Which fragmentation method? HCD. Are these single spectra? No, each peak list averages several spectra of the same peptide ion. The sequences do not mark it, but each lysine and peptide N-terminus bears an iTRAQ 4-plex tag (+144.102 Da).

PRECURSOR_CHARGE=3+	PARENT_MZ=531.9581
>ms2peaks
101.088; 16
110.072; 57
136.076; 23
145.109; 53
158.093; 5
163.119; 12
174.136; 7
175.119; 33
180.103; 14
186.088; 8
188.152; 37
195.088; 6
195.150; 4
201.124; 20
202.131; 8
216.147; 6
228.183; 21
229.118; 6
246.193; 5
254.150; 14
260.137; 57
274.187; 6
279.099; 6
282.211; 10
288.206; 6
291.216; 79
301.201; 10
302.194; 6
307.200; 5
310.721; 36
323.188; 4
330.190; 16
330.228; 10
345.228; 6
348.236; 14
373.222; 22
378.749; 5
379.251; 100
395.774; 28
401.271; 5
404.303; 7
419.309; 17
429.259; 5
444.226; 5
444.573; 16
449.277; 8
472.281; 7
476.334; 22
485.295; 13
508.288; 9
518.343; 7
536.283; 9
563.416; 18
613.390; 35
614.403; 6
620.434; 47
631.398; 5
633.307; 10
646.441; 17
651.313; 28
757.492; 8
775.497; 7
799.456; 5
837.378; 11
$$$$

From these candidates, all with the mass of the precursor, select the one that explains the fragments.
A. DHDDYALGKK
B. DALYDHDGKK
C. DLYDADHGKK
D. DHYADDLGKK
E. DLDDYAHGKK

Selected: C, DLYDADHGKK. Matching b and y ions: 6 for A, 6 for B, 13 for C, 6 for D and 10 for E.

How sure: 99%
What each peak is: 110.07 [H immonium], 136.08 [Y immonium], 145.11 [cleaved tag], 195.09 [internal-HG], 260.14 [b1], 274.19 [y1-17], 279.10 [internal-YD], 282.21 [y2^2], 291.22 [y1], 310.72 [y3^2], 330.23 [internal-GK], 345.23 [a2], 373.22 [b2], 379.25 [y4^2], 472.28 [y6^2], 508.29 [a3], 536.28 [b3], 563.42 [y2], 620.43 [y3], 633.31 [b4-18], 651.31 [b4], 757.49 [y4], 837.38 [b6]